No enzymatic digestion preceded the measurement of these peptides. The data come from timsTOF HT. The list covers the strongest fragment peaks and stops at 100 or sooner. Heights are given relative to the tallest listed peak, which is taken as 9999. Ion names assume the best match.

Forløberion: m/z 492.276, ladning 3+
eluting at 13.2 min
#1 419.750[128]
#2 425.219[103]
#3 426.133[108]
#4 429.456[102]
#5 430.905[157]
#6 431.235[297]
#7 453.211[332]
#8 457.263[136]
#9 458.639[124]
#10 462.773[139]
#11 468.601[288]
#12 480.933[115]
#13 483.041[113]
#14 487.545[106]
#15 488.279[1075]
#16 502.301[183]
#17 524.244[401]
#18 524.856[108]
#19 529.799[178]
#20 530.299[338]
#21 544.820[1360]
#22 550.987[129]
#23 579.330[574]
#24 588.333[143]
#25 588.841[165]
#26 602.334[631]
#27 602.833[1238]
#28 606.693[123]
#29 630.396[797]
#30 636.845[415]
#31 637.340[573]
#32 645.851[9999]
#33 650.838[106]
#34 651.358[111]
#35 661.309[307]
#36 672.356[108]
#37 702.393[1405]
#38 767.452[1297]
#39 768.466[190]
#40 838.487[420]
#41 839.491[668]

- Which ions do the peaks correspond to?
  y7²⁺ 419.750 | y11³⁺ 430.905 | int SDLH 453.211 | y12³⁺ 468.601 | y8²⁺ 488.279 | y4 502.301 | y9²⁺ 544.820 | y10²⁺ 602.334 | y5 630.396 | y11-H2O²⁺ 636.845 | y11²⁺ 645.851 | y12²⁺ 702.393 | y6 767.452 | y7 838.487

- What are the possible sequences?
  ALSDLHAHKLRVD
Estimated probability: 0.99